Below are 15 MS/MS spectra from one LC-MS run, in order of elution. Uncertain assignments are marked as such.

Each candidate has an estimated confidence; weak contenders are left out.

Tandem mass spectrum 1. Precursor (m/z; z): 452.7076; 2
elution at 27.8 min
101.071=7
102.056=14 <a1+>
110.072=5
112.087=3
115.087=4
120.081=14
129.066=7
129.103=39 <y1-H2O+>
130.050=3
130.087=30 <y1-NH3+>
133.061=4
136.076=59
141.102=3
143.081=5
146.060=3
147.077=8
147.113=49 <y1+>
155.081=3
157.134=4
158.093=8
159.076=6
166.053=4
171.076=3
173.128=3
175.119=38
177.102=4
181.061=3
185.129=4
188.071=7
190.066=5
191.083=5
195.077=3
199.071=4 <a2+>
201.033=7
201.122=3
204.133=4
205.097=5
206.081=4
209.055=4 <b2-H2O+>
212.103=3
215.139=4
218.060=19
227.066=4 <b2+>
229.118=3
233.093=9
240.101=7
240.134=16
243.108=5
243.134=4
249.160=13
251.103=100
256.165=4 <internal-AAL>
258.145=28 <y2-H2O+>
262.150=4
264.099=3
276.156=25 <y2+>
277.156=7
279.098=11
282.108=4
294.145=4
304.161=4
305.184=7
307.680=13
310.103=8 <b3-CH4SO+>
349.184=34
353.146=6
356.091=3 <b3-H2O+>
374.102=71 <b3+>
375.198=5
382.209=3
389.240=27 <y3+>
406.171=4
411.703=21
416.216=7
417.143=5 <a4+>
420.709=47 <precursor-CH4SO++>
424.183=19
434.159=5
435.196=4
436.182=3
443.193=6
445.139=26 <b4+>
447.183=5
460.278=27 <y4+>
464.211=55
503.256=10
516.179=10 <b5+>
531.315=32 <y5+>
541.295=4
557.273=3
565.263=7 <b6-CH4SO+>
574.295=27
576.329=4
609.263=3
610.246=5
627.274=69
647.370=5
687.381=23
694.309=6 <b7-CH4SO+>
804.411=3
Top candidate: ED(-18.01)M(+15.99)AALEK (0.70) or E(-18.01)DM(+15.99)AALEK (0.15)
Too few site-determining ions to place the modification firmly.
Precursor neutral mass: 903.401 Da

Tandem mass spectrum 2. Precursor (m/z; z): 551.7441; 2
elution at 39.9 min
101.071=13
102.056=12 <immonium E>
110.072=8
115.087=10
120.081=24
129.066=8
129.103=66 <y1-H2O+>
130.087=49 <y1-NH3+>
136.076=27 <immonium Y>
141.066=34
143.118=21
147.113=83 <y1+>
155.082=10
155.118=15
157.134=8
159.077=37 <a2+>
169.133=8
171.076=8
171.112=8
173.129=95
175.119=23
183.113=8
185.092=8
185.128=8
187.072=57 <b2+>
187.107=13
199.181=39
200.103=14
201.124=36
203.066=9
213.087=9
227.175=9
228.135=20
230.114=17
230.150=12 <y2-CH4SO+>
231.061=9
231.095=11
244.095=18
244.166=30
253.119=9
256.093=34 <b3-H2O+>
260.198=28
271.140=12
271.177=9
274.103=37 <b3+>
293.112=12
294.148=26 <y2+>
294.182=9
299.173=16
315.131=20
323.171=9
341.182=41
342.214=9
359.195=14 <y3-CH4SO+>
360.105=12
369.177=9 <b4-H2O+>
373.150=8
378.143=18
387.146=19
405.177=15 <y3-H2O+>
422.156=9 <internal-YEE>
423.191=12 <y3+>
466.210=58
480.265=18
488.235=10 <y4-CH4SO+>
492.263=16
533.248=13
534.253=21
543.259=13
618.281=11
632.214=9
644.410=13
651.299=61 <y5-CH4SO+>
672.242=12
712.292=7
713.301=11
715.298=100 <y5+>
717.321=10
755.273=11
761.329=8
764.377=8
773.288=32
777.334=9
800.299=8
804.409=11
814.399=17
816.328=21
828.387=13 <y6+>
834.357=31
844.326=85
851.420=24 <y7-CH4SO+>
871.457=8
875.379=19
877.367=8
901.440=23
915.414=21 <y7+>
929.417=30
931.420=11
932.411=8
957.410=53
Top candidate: ADSIYEEM(+15.99)K picked at isotope +1 (0.99)
PTMs: oxidation on M8 | Elemental formula: C46H72N10O19S | Share of listed intensity explained: 34% | Species: Gallus gallus | Precursor neutral mass: 1101.474 Da (M+1 peak)

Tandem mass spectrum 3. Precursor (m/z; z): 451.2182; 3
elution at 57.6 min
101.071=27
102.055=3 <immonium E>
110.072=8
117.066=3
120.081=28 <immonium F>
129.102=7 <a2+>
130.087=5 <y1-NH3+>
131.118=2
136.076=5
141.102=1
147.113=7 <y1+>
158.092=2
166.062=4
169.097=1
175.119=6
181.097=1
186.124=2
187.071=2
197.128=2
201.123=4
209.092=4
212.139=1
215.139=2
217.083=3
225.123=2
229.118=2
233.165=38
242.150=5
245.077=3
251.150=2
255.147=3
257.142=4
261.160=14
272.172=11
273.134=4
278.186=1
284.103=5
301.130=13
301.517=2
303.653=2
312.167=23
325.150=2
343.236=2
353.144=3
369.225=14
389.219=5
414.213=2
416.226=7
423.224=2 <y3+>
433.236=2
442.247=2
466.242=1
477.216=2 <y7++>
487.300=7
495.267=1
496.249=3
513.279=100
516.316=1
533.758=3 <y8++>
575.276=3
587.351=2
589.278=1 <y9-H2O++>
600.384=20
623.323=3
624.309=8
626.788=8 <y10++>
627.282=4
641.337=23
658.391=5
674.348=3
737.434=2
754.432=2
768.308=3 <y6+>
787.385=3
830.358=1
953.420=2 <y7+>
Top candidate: VGELK(+57.02)DDDFEK (0.40)
Precursor neutral mass: 1350.633 Da

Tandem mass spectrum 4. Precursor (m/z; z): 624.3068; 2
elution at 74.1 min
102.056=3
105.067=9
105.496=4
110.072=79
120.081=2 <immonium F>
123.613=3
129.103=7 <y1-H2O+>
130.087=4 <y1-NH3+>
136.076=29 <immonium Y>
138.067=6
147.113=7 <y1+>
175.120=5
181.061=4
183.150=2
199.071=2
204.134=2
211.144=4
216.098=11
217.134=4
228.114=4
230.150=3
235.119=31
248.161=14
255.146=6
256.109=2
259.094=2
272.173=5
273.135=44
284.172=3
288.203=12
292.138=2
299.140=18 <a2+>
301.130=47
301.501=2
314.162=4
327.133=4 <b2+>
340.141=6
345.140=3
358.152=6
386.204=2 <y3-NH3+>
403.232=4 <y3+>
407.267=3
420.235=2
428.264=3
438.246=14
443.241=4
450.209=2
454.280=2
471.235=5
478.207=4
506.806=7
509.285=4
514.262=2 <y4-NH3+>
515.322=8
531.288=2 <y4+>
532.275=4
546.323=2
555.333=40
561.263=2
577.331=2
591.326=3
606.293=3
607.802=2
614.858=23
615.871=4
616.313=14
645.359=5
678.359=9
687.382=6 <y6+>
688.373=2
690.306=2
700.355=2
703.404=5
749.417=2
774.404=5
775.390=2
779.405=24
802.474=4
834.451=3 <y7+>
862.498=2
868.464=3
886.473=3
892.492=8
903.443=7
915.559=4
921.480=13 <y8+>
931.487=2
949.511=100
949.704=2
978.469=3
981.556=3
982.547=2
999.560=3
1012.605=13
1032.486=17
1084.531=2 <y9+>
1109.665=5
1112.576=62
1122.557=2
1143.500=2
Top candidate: YYSFGVQQQK (0.90)
PTMs: none | Elemental formula: C58H82N14O17 | Error: +0.6 ppm | Share of listed intensity explained: 12% | Species: Gallus gallus | Precursor neutral mass: 1246.599 Da

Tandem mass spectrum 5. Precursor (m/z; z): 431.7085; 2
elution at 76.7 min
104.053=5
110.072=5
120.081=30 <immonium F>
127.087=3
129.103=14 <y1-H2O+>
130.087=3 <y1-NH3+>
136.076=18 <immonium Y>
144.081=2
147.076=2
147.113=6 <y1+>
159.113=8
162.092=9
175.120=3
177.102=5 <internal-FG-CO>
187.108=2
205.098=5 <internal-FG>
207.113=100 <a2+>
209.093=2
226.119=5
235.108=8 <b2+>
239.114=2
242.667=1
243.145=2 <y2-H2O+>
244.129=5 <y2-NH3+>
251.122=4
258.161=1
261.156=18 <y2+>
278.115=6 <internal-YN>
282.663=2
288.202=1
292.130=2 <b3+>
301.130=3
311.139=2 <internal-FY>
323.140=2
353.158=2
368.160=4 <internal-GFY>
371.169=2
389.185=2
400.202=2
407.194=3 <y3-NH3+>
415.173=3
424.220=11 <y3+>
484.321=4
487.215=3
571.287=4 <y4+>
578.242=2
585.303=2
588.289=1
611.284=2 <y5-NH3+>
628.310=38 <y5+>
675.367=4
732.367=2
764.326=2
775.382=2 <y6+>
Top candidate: SFGFYNK (0.99)
PTMs: none | Elemental formula: C42H55N9O11 | Error: +0.4 ppm | Share of listed intensity explained: 76% | Species: Gallus gallus | Precursor neutral mass: 861.402 Da

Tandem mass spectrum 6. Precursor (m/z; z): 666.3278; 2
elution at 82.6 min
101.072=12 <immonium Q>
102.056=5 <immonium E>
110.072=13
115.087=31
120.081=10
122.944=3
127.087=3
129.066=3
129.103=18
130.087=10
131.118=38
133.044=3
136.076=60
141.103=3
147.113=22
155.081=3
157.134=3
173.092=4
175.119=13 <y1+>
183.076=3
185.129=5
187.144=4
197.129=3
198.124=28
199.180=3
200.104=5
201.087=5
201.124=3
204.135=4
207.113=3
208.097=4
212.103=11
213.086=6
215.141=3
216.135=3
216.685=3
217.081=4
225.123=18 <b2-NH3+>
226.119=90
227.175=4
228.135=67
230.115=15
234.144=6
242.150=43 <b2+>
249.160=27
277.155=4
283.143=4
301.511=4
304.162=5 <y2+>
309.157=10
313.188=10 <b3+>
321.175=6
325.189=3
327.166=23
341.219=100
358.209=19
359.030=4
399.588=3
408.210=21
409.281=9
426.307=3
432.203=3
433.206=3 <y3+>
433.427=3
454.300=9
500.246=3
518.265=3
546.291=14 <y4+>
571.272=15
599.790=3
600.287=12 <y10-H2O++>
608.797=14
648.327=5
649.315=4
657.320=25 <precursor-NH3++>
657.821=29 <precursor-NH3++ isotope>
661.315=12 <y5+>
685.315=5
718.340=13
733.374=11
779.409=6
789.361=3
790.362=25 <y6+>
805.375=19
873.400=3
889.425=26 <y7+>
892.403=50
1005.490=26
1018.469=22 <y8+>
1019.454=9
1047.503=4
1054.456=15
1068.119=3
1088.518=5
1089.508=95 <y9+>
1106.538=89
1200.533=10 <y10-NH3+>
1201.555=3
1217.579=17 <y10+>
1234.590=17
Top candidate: LQAEVEDLEER picked at isotope +1 (0.99)
PTMs: none | Elemental formula: C55H91N15O23 | Share of listed intensity explained: 27% | Species: Gallus gallus | Precursor neutral mass: 1330.641 Da (M+1 peak)
Likely also present: PQTLSSFYSSSK [z=2] - 147.113 = y1+; 226.119 = b2+; 234.144 = y2+; 321.175 = y3+; 327.166 = b3+; 408.210 = y4+; 571.272 = y5+; 718.340 = y6+; 805.375 = y7+; 892.403 = y8+; 1005.490 = y9+; 1106.538 = y10+; 1234.590 = y11+

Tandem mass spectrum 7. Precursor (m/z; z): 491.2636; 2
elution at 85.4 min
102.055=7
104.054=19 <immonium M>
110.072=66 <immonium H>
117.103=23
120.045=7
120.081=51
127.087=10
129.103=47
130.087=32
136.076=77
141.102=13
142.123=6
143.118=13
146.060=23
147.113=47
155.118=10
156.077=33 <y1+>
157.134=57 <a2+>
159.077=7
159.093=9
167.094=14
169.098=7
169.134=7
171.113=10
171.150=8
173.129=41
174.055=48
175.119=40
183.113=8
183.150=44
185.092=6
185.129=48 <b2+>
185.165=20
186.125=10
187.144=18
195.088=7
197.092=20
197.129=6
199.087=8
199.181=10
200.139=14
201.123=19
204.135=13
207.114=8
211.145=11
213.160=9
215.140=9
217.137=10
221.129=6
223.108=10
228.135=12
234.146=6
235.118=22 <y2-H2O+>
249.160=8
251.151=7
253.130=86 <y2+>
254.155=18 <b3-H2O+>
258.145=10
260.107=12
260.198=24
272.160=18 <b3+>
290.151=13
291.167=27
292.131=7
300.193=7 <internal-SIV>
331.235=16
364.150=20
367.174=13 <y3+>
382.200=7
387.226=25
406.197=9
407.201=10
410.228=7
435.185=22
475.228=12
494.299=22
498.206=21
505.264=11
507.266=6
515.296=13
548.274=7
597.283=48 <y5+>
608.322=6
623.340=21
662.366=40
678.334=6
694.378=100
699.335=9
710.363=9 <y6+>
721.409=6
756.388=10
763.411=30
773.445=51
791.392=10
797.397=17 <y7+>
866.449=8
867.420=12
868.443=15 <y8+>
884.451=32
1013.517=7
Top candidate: LASIVMNPH (0.99)
PTMs: none | Elemental formula: C43H72N12O12S | Error: +1.3 ppm | Share of listed intensity explained: 24% | Species: Gallus gallus | Precursor neutral mass: 980.513 Da

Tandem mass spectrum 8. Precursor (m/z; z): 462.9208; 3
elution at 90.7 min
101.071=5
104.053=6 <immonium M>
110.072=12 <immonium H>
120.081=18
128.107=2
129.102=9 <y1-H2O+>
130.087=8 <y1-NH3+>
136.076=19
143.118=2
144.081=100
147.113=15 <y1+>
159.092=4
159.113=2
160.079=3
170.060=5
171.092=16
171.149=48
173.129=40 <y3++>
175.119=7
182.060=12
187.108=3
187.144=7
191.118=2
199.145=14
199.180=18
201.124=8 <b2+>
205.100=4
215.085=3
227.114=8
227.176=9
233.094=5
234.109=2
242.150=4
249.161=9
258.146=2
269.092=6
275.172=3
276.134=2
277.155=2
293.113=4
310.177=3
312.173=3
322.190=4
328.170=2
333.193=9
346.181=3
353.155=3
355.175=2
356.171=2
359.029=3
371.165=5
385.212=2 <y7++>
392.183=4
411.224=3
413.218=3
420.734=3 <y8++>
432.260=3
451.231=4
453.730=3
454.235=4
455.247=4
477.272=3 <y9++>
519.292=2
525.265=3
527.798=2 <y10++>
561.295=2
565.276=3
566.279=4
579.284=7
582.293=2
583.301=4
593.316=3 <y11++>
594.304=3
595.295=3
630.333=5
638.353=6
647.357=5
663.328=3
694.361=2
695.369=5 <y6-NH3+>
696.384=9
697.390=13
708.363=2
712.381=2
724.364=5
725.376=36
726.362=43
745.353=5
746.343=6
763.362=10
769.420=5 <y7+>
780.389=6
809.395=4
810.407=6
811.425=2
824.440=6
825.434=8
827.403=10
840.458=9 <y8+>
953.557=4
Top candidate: SIMTIAGHTEVVK picked at isotope +1 (0.99)
PTMs: none | Elemental formula: C60H104N16O19S | Share of listed intensity explained: 17% | Species: Gallus gallus | Precursor neutral mass: 1385.741 Da (M+1 peak)

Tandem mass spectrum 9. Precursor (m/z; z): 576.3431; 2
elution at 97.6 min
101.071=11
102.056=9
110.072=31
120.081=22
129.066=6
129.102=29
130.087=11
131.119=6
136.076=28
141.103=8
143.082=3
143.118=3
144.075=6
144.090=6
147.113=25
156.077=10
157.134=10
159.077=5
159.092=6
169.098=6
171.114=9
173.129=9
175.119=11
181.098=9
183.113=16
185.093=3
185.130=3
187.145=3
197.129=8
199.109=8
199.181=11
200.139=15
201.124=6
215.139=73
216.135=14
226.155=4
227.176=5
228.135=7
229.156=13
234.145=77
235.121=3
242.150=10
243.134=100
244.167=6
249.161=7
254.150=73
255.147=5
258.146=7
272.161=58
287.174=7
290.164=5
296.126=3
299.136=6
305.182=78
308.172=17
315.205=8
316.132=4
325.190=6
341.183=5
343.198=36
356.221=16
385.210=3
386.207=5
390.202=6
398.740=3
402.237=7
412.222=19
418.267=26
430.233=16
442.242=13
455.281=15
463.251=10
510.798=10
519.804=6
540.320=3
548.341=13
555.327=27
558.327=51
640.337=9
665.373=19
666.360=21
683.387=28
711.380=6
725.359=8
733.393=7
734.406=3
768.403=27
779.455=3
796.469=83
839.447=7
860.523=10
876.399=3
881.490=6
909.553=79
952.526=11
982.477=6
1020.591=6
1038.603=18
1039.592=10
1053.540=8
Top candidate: no confident match
Precursor neutral mass: 1150.672 Da

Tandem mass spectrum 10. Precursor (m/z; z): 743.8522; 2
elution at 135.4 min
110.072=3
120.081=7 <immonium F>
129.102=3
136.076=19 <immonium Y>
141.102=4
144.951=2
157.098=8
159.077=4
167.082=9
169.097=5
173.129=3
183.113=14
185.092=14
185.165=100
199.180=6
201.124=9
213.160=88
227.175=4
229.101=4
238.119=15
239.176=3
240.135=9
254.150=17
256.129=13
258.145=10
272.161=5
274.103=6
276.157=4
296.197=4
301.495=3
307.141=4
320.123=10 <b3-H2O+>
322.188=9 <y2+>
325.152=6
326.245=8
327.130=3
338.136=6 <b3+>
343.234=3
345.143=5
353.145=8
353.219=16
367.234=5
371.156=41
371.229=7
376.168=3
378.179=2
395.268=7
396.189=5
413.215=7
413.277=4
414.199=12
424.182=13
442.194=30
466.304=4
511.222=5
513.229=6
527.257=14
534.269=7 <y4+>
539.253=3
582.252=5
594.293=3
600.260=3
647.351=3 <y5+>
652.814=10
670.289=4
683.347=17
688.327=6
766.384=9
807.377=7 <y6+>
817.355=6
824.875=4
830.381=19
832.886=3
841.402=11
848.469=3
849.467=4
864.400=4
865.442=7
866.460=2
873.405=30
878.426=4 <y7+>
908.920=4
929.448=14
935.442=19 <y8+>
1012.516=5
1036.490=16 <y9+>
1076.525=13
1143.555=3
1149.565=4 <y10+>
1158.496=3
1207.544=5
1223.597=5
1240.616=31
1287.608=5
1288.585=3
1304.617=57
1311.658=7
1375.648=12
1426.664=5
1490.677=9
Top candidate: SSYLTGAC(+57.02)LPDFR (0.90)
PTMs: carbamidomethylation on C8 | Elemental formula: C65H99N17O21S | Error: -1.6 ppm | Share of listed intensity explained: 11% | Species: Gallus gallus | Precursor neutral mass: 1485.690 Da

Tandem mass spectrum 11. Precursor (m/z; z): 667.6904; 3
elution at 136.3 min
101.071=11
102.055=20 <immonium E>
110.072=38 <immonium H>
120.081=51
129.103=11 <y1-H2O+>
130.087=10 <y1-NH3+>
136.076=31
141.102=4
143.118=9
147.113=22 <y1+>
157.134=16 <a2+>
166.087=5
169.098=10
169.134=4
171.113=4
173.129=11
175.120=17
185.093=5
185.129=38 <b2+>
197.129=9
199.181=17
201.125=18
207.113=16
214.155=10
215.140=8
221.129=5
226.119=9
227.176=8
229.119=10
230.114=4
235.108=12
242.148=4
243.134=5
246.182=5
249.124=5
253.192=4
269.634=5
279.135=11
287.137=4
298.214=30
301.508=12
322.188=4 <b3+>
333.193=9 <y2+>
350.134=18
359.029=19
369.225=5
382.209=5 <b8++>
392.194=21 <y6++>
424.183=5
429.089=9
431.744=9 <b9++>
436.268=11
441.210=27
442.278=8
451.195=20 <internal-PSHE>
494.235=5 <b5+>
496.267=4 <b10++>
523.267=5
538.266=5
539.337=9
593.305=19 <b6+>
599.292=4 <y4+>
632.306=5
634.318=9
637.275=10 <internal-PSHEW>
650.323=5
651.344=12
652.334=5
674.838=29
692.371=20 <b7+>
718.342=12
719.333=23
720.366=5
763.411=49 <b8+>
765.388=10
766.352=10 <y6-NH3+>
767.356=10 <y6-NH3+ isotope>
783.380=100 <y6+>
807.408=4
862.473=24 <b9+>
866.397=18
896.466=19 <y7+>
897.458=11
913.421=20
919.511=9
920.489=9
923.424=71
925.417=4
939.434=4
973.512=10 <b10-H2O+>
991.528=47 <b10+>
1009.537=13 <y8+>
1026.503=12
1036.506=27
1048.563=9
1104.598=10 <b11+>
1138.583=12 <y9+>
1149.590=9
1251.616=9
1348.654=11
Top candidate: AIHGDVVAVELLPSHEWK picked at isotope +1 (0.99)
PTMs: none | Elemental formula: C92H142N24O26 | Share of listed intensity explained: 41% | Species: Gallus gallus | Precursor neutral mass: 2000.049 Da (M+1 peak)

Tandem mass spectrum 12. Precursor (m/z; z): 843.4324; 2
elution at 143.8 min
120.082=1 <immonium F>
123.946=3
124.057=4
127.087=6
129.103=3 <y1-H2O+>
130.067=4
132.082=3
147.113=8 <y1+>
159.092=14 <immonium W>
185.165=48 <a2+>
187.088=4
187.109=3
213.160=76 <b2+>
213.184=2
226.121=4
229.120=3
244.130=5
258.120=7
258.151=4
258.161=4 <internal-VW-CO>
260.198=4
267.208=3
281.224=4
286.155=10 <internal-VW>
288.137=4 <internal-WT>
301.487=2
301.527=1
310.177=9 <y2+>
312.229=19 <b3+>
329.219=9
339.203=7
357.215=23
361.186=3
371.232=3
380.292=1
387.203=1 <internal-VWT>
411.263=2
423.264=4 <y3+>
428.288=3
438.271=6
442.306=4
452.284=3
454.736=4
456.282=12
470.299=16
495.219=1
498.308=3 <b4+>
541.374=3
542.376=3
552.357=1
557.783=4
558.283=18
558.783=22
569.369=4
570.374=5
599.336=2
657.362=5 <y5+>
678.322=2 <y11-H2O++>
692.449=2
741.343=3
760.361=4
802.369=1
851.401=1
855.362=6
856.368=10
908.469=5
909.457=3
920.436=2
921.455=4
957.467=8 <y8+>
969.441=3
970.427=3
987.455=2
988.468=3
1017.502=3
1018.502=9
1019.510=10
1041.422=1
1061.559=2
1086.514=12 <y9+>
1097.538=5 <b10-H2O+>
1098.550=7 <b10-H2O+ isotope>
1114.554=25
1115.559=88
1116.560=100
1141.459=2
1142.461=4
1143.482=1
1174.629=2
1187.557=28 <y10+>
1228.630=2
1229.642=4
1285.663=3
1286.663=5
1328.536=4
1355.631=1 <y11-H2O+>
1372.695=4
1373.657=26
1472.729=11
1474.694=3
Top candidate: VIVWTEDGQSFIYK picked at isotope +1 (0.99)
PTMs: none | Elemental formula: C80H117N17O23 | Share of listed intensity explained: 32% | Species: Gallus gallus | Precursor neutral mass: 1684.850 Da (M+1 peak)

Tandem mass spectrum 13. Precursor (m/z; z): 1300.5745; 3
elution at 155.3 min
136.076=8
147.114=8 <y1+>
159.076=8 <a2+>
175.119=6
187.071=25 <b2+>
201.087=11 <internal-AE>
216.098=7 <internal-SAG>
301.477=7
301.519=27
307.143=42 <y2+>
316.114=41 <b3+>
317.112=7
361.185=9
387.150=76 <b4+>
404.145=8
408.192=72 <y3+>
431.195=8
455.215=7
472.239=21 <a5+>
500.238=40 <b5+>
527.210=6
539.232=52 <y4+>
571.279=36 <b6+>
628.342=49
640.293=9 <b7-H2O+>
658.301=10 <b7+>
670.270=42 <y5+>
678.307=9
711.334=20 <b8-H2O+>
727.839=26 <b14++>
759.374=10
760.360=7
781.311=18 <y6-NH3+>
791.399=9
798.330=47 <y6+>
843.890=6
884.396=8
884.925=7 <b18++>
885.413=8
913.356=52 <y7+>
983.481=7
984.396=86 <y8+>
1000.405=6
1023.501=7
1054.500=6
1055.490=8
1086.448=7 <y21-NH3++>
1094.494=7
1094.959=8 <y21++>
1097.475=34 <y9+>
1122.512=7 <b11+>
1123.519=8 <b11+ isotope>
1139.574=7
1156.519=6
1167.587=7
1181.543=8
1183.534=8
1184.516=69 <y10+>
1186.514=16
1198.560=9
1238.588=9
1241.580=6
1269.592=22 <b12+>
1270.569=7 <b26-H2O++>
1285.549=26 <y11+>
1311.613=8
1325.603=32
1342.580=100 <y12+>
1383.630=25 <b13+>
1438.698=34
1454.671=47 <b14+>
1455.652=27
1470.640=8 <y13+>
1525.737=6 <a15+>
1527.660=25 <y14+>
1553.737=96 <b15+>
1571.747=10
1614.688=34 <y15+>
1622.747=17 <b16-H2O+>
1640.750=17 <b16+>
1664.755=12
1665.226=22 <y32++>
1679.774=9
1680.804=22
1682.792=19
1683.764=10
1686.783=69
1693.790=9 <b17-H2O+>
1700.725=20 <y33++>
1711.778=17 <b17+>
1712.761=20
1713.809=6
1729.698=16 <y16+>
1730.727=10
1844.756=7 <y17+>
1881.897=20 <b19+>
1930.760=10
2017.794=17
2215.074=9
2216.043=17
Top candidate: DAEALASAQQHFNAVSAGLSSN(+0.98)DSGQGTSLADQMMTC(+57.02)K (0.90)
PTMs: deamidation on N22 and carbamidomethylation on C37 | Elemental formula: C157H251N47O63S3 | Error: -0.7 ppm | Share of listed intensity explained: 68% | Species: Gallus gallus | Precursor neutral mass: 3898.702 Da

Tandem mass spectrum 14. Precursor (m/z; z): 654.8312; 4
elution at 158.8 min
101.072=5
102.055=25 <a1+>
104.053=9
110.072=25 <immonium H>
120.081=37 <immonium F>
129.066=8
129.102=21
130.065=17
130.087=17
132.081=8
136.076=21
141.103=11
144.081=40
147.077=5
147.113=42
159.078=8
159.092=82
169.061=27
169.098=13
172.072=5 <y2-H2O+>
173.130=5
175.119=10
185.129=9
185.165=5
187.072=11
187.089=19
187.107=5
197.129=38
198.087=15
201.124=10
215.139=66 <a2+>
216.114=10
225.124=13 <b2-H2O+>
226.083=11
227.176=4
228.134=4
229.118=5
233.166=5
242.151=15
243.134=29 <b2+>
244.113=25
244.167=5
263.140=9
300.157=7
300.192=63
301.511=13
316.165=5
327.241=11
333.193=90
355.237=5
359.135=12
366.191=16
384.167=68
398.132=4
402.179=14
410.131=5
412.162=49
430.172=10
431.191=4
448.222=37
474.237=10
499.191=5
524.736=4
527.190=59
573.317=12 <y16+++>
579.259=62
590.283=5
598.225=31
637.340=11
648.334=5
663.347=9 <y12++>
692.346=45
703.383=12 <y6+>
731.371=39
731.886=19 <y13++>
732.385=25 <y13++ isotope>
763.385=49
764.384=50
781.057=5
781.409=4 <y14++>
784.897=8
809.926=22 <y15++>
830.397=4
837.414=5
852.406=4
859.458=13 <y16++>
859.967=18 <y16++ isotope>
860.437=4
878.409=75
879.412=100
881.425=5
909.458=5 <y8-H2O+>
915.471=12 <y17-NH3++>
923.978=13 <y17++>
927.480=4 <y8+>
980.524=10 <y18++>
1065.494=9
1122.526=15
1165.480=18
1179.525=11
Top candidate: EIENGNLEVGVHIADVSHFIRPGN (0.80) or ELENGNLEVGVHIADVSHFIRPGN (0.10)
The I/L forms fit the peaks equally well.
Precursor neutral mass: 2615.296 Da

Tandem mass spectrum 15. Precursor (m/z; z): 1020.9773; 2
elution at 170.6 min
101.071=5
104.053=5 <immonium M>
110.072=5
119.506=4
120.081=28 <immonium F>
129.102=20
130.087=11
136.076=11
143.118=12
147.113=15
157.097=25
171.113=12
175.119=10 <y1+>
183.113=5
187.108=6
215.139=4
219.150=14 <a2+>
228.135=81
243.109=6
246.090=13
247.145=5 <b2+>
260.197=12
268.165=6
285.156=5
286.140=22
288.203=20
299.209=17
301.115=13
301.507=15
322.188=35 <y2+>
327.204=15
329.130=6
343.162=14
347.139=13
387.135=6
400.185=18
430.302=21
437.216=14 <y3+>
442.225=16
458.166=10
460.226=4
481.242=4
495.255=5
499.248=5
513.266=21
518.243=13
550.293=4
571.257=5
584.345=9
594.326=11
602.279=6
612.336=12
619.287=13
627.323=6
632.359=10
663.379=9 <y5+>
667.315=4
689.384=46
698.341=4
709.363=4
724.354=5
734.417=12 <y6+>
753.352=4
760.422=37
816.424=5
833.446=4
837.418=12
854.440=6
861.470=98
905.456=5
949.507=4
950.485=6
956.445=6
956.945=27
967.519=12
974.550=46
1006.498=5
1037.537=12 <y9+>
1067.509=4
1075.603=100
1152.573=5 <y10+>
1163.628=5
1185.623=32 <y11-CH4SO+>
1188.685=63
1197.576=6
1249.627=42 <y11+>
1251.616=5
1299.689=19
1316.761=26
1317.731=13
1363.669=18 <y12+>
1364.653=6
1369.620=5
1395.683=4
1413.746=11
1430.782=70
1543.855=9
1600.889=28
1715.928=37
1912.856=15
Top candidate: FVGENMNPDGM(+15.99)VALLDFR (0.90)
PTMs: oxidation on M11 | Elemental formula: C89H137N23O28S2 | Error: -2.2 ppm | Share of listed intensity explained: 15% | Species: Gallus gallus | Precursor neutral mass: 2039.940 Da

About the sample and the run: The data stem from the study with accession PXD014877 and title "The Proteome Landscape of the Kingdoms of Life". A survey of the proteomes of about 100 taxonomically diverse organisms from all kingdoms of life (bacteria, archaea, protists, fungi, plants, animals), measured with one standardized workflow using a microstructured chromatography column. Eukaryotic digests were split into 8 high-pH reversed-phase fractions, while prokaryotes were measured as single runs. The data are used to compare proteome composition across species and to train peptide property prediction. The sample: organism: Gallus gallus; fraction: high-pH fraction 7. The enzyme used for digestion was trypsin. MS2 spectra: HCD, acquired on Q Exactive.